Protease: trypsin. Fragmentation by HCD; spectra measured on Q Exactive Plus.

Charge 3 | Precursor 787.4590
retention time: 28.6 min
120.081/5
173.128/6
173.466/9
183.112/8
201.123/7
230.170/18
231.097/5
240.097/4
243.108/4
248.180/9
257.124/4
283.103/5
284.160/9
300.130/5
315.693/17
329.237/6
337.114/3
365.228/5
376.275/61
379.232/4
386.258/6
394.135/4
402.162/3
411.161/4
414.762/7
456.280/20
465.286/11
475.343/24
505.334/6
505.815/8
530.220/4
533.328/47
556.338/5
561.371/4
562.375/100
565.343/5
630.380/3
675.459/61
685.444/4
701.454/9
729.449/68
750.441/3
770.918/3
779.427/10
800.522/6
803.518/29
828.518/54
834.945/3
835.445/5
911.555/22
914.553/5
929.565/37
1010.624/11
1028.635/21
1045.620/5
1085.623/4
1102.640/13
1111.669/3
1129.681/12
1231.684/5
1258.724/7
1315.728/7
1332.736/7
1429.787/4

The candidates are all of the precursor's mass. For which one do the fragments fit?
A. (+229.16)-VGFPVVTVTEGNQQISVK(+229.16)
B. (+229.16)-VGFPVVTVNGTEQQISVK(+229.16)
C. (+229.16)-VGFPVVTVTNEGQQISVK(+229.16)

Candidate A. Matched b and y ions per candidate: 20 for A, 15 for B and 17 for C.

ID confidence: 0.99
Identified fragments: {"120.08": "imm F", "173.13": "int(VT-CO)", "183.11": "int(VT-H2O)", "201.12": "int(VT)", "230.17": "intact tag", "231.10": "int(TE)", "243.11": "int(NQ)", "257.12": "int(QQ)", "300.13": "int(GNQ)", "329.24": "b1", "376.28": "y1", "386.26": "b2", "402.16": "int(TEGN)", "475.34": "y2", "505.33": "a3", "533.33": "b3", "562.38": "y3", "630.38": "b4", "675.46": "y4", "701.45": "a5", "729.45": "b5", "800.52": "a6", "803.52": "y5", "828.52": "b6", "911.56": "b7-H2O", "914.55": "y6-NH3", "929.57": "b7", "1010.62": "b8-H2O", "1028.64": "b8", "1045.62": "y7", "1085.62": "y8-NH3", "1102.64": "y8", "1111.67": "b9-H2O", "1129.68": "b9", "1231.68": "y9", "1258.72": "b10", "1332.74": "y10", "1429.79": "b12"}